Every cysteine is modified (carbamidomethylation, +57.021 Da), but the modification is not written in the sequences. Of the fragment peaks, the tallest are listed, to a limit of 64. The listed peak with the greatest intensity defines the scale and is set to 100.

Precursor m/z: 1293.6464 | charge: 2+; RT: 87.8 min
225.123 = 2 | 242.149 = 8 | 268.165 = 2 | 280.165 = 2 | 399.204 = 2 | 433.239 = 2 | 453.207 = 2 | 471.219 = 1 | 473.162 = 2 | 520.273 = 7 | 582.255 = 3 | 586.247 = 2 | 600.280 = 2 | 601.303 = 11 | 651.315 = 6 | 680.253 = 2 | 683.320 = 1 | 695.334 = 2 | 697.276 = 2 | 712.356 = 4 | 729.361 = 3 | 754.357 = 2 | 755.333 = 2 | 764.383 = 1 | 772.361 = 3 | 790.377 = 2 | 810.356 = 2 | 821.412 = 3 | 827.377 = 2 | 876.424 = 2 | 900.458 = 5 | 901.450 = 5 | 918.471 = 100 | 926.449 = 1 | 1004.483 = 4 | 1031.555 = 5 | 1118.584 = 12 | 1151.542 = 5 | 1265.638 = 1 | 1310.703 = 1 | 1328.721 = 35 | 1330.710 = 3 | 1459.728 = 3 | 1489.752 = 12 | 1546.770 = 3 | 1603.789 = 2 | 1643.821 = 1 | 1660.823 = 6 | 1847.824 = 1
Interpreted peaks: 225.123 is b2-NH3 | 242.149 is b2 | 268.165 is internal IPG | 399.204 is internal PGLM | 433.239 is y4 | 471.219 is internal LNNE | 473.162 is internal NNED | 520.273 is y5 | 600.280 is internal PGLMSN | 651.315 is y6 | 695.334 is b6-NH3 | 712.356 is b6 | 764.383 is y7 | 810.356 is b7-NH3 | 821.412 is y8 | 827.377 is b7 | 900.458 is y9-H2O | 901.450 is y9-NH3 | 918.471 is y9 | 926.449 is b8 | 1031.555 is y10 | 1118.584 is y11 | 1310.703 is y13-H2O | 1328.721 is y13 | 1546.770 is y15 | 1643.821 is y16-NH3 | 1660.823 is y16
Match: IQLNNEDVNSMPISIPGLMSNTAK
Est. probability: 99%
Modified residues: none
Chemical formula: C109H184N30O38S2
Theoretical neutral mass: 2585.2829 Da
Mass error: -1.8 ppm
Matched intensity: 76%
Cleavages seen: 14 of 23
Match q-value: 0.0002
Organism: Apis mellifera
Precursor neutral mass: 2585.278 Da
Residues whose order the peaks leave open: I1-Q2, L3-E6, S10-M11, P12-I13, N21-K24

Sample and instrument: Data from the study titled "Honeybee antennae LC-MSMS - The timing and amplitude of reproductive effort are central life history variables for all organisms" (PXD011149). The sample derives from Apis mellifera. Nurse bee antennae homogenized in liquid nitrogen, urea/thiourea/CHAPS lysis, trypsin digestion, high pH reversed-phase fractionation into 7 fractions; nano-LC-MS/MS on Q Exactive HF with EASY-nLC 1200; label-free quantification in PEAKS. Proteolysis was carried out with trypsin.